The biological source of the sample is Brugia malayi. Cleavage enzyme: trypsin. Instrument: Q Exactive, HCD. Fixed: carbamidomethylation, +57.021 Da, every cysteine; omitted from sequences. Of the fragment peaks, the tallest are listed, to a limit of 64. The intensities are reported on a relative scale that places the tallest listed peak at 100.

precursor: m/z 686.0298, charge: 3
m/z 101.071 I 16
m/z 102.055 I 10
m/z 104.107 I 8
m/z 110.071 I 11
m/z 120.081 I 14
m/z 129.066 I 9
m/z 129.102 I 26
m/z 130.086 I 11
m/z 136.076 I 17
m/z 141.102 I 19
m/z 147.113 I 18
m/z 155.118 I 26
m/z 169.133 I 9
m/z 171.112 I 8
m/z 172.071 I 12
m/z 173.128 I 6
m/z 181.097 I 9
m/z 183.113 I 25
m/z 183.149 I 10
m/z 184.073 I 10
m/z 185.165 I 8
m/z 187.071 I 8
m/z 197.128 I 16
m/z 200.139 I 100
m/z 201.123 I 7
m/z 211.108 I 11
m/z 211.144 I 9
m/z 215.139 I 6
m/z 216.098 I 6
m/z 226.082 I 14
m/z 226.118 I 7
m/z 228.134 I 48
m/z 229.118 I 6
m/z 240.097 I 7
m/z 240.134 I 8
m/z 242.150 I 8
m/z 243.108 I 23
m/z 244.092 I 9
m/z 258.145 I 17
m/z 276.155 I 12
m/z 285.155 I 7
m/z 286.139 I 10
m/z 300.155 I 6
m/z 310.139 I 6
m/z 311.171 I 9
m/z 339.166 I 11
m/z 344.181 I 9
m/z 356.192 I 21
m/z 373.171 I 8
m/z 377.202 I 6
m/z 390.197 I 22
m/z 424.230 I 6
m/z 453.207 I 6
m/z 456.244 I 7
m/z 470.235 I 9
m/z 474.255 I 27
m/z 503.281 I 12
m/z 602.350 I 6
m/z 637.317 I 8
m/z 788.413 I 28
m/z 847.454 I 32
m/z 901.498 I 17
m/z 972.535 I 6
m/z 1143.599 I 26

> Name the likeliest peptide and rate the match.
INQLQQLNEQPLYPTEK
Est. probability: 99%

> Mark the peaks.
- y1, 147.113
- y2, 276.155
- y3, 377.202
- y4, 474.255
- y5, 637.317
- y7, 847.454
- y7^2, 424.230
- b2, 228.134
- b3, 356.192
- y1-H2O, 129.102
- y1-NH3, 130.086
- y2-H2O, 258.145
- y4-H2O, 456.244
- y4-NH3^2, 229.118
- b2-NH3, 211.108
- b3-NH3, 339.166
- a2, 200.139
- immonium Q, 101.071
- immonium E, 102.055
- immonium Y, 136.076

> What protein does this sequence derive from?
BMA-EMB-4 (bma-emb-4, A0A0K0JR58), residues 410 to 426.